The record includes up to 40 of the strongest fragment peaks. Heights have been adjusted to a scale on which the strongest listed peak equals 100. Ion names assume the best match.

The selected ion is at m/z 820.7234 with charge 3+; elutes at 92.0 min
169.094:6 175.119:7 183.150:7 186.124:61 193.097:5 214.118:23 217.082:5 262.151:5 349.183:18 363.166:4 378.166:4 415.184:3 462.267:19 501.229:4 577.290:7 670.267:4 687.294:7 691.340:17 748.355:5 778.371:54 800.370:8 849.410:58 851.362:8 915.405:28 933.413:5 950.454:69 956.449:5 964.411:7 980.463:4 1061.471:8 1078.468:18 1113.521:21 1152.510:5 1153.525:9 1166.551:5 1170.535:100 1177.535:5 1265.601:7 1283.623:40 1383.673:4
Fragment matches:
* 175.119 = y1
* 262.151 = y2
* 349.183 = y3
* 462.267 = y4
* 577.290 = y5
* 691.340 = y6
* 778.371 = y7
* 849.410 = y8
* 950.454 = y9
* 1113.521 = y10
* 1170.535 = y11
* 1283.623 = y12
* 980.463 = y18(2+)
* 214.118 = b2
* 501.229 = b5
* 687.294 = b7
* 915.405 = b9
* 1078.468 = b10
* 1177.535 = b11
* 1265.601 = y12-18
* 670.267 = b7-17
* 186.124 = a2
* 217.082 = internal-SE
* 378.166 = internal-DYV
* 415.184 = internal-DALD
Leading candidate: NVSEADALDYVLGYTASNDISSR (prob. 0.99)
Mods: none | Monoisotopic mass: 2459.1452 Da | Matched intensity: 87% | Cleavages seen: 17 of 22 | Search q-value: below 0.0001 | Taxon: Sordaria macrospora | Neutral mass: 2459.148 Da | Residues whose order the peaks leave open: N1-V2, S3-A5, D6-A7, L8-D9

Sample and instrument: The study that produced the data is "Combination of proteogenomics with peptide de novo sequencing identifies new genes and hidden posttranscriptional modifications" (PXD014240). Source organism: Sordaria macrospora. The sample: strain: R19027 (wild type); genotype: wild type; genome: PRJNA391581; material: mycelium; time: 7 days; medium: BMM liquid medium; method: trypsin digestion, pH 8. Digestion: trypsin.